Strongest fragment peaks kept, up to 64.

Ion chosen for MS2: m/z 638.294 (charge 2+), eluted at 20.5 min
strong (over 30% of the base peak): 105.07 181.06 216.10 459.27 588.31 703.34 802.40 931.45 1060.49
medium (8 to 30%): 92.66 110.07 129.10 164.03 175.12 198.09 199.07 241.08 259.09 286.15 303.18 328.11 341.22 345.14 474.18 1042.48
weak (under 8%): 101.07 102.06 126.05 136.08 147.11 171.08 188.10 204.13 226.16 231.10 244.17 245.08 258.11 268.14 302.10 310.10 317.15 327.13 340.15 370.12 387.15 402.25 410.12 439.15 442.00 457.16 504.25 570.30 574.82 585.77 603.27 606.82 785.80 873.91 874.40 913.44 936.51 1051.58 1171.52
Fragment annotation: y1 = 175.12, y2 = 303.18, y3 = 402.25, y4 = 459.27, y5 = 588.31, y6 = 703.34, y7 = 802.40, y8 = 931.45, y9 = 1060.49, b2 = 216.10, b3 = 345.14, b4 = 474.18, y2-17 = 286.15, y5-18 = 570.30, y8-18 = 913.44, y9-18 = 1042.48, y10-17 = 1171.52, y10-18^2 = 585.77, b2-18 = 198.09, b2-17 = 199.07, b3-18 = 327.13, b3-17 = 328.11, b4-17 = 457.16, a2 = 188.10, a3 = 317.15, int EE-28 = 231.10, int EE-18 = 241.08, int DE = 245.08, int QE = 258.11, int EE = 259.09, int DEG = 302.10, int QEE = 387.15, Imm-Q = 101.07, Imm-E = 102.06
Sequences that fit:
* SQEEVDEGVQR (0.99)
Chemical formula: C50H82N16O23 | Theoretical neutral mass: 1274.5739 Da | Explained intensity: 70% | Bond coverage: 9 of 10 | Species: Sparus aurata | Order not shown by the fragments: S1-Q2

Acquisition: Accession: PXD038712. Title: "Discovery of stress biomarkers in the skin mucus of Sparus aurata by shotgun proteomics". The biological source of the sample is Sparus aurata. Recorded for this sample: material: skin mucus; treatment: hypoxia. Enzymatic digestion was performed using trypsin. Note that the instrument was Q Exactive.